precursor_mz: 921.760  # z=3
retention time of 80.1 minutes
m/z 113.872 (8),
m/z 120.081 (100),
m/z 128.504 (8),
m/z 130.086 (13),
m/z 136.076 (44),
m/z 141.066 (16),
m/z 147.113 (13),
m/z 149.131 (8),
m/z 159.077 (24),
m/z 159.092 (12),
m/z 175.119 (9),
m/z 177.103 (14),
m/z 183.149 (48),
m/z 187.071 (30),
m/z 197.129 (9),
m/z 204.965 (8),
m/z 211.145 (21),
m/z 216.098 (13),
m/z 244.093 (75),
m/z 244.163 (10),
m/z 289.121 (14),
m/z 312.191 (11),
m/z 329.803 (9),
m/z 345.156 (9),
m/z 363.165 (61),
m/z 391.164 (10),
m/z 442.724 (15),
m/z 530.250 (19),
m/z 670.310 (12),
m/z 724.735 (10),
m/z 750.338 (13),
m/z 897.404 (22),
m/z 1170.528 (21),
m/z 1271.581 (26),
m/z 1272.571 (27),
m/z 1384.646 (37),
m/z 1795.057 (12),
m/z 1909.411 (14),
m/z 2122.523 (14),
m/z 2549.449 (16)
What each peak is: imm F at 120.081, imm Y at 136.076, a2 at 159.077, y1 at 175.119, internal-PI-CO at 183.149, b2 at 187.071, internal-VP at 197.129, internal-PI at 211.145, a3 at 216.098, b3 at 244.093, internal-PIT at 312.191, a4 at 363.165, b4 at 391.164, y4 at 530.250, y6 at 750.338, y7 at 897.404, y9 at 1170.528, y10 at 1271.581, y11 at 1384.646
Top candidate: N[Deamidated]AGFVPITNDDAYITC[Carbamidomethyl]LFGYHMSR
Certainty: 85%
Modified residues: deamidation on N1 and carbamidomethylation on C16
Formula: C123H179N31O38S2
Monoisotopic mass: 2762.2469 Da
Bond coverage: 10 of 23
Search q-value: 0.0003
Neutral mass: 2762.258 Da

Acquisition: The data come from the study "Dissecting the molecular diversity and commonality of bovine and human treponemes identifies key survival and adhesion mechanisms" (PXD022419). Recorded for this sample: material: cell pellet. The enzyme used for digestion was trypsin. The experiment used Q Exactive as its mass spectrometer.